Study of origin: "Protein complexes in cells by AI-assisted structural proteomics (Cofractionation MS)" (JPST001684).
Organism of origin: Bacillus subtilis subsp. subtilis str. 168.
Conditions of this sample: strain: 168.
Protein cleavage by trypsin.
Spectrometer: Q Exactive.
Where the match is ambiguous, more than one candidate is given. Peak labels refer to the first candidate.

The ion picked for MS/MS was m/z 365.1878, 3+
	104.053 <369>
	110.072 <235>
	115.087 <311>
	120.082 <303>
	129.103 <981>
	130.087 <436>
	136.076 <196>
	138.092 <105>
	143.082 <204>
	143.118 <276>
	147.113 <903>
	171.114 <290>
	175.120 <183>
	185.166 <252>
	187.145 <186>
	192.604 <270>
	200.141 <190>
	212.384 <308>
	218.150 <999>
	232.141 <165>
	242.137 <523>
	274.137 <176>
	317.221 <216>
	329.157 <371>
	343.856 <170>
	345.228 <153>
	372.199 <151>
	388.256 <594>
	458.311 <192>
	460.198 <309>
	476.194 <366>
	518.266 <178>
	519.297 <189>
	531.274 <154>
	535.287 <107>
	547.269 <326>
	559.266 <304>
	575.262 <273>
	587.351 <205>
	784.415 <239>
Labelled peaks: 147.113: y1 | 218.150: y2 | 317.221: y3 | 388.256: y4 | 519.297: y5 | 329.157: b3 | 476.194: b4 | 575.262: b5 | 129.103: y1-H2O | 130.087: y1-NH3 | 200.141: y2-H2O | 547.269: a5 | 343.856: parent-CH4SO^3 | 104.053: immonium M
Proposed sequence: DRGM[+15.9949]VMAVAK
Posterior probability: 0.55
Also possible: DRGMVM[+15.9949]AVAK (confidence 0.45)
Protein's organism: Bacillus subtilis
Measured neutral mass: 1092.542 Da